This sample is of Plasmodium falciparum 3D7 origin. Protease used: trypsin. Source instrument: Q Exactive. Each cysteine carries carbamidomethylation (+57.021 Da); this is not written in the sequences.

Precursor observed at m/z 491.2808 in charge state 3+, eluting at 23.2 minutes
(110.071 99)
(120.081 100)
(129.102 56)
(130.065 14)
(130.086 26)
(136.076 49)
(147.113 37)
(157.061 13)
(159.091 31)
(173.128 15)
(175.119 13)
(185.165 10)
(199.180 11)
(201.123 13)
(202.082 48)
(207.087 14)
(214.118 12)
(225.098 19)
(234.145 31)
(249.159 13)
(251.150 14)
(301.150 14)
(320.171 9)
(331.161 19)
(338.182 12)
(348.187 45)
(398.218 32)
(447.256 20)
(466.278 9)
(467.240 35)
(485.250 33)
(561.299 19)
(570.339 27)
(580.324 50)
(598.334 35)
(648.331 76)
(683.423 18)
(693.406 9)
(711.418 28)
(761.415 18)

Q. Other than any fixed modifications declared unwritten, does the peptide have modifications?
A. No, none.

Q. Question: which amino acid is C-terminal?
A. K, lysine.

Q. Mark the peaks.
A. 110.071 H immonium, 120.081 F immonium, 129.102 y1-H2O, 130.086 y1-NH3, 147.113 y1, 173.128 internal SI-CO, 201.123 internal SI, 202.082 internal SN, 207.087 internal HS-H2O, 214.118 internal NV, 225.098 internal HS, 234.145 y2, 251.150 internal LH, 301.150 internal SNV, 320.171 internal LHS-H2O, 331.161 y3-NH3, 338.182 internal LHS, 348.187 y3, 398.218 b3, 447.256 y4, 467.240 b4-H2O, 485.250 b4, 561.299 y5, 570.339 a5, 580.324 b5-H2O, 598.334 b5, 648.331 y6, 683.423 a6, 693.406 b6-H2O, 711.418 b6, 761.415 y7

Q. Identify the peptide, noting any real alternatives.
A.
- FLHSIIISNVNSK 99%

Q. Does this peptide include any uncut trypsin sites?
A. No missed sites.